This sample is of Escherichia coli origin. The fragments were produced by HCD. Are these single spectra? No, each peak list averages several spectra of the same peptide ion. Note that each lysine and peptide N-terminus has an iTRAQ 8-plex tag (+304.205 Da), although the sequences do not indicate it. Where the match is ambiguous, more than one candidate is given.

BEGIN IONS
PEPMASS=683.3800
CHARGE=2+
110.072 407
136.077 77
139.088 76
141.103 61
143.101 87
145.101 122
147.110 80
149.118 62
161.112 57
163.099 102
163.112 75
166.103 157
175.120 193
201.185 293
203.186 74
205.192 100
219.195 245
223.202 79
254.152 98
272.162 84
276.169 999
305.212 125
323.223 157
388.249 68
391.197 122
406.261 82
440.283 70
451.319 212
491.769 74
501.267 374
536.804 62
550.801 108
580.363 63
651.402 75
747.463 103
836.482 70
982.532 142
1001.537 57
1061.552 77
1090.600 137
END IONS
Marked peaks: 175.120 y1 | 276.169 y2 | 305.212 cleaved tag | 391.197 y3 | 406.261 b1 | 747.463 b4 | 1090.600 b7
Match: TLLDIDN[Deamidated]TR
Estimated confidence: confident, 99%
Runners-up: none in contention
Formula: C51[13C]7H100N15[15N]O21; Monoisotopic mass: 1364.7454 Da; Share of listed intensity explained: 31%; Cleavages seen: 5 of 8; Stretches of unproven order: L2-D4, I5-D6